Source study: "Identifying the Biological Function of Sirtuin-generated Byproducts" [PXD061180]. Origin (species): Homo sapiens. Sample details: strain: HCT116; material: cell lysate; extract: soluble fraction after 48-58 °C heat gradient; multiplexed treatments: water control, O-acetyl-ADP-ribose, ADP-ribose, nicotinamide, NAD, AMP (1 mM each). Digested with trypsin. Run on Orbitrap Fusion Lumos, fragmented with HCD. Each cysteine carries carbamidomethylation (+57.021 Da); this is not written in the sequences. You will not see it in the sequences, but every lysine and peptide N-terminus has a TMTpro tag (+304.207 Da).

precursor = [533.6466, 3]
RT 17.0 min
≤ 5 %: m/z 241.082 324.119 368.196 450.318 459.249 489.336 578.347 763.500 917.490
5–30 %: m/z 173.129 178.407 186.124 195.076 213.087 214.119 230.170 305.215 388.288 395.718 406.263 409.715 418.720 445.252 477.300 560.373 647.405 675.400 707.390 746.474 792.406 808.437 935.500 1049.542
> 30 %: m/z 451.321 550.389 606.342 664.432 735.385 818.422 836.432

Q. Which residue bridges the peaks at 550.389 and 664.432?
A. For a gap of 114.043, the match is asparagine (N), with residue mass 114.043.

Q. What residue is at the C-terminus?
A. That is lysine (K).

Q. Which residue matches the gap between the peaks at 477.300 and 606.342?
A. For a gap of 129.042, the match is glutamate (E), with residue mass 129.043.

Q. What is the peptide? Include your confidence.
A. TAEETVNVK, probability 99%

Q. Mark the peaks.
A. y(1) = 451.321, y(2) = 550.389, y(3) = 664.432, y(4) = 763.500, b(1) = 406.263, b(2) = 477.300, b(3) = 606.342, b(4) = 735.385, b(5) = 836.432, b(6) = 935.500, b(7) = 1049.542, y(3)-NH3 = 647.405, y(4)-NH3 = 746.474, b(5)-H2O = 818.422, b(6)-H2O = 917.490, a(3) = 578.347, a(4) = 707.390, a(5) = 808.437, int VN-CO = 186.124, int VN = 214.119, cleaved tag = 305.215

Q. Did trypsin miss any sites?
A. None were missed.

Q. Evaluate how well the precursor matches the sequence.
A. Taking 533.6464 as the calculated m/z, the error equals +0.5 ppm.